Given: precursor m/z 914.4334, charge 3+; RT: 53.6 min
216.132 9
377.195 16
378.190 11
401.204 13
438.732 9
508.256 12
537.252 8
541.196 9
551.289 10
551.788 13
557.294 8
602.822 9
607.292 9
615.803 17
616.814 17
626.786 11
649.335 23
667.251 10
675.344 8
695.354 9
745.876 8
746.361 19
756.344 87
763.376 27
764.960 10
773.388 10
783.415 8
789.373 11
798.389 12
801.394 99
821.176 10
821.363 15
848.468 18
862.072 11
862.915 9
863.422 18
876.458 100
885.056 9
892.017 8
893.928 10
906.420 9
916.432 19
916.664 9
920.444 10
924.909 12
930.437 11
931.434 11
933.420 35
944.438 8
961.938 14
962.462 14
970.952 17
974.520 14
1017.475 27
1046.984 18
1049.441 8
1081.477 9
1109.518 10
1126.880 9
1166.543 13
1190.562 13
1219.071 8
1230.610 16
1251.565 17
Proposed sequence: NHNGLLNLPQEPYSFSEPAQQAMR 90%
Elemental formula: C119H181N35O38S
Precursor mass error: -8.9 ppm
Matched intensity: 62%
Cleavages seen: 11 of 23
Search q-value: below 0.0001
Observed mass: 2740.278 Da
What each peak is:
- y3, 377.195
- y7 2+, 401.204
- b8 2+, 438.732
- b10 2+, 551.289
- b11-NH3 2+, 607.292
- b11 2+, 615.803
- b6, 649.335
- b13 2+, 745.876
- y13 2+, 756.344
- b7, 763.376
- b14 2+, 789.373
- y7, 801.394
- a8, 848.468
- b15 2+, 862.915
- b15 2+ 13C, 863.422
- b8, 876.458
- b16 2+, 906.420
- y16-NH3 2+, 924.909
- y8, 930.437
- y8 13C, 931.434
- y16 2+, 933.420
- b17-H2O 2+, 961.938
- b17 2+, 970.952
- y9, 1017.475
- y18 2+, 1046.984
- b11, 1230.610
- y11, 1251.565

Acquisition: Sample conditions: organism: Macaca fascicularis; material: sperm. The peptides come from proteins digested with trypsin. Recorded on timsTOF Pro.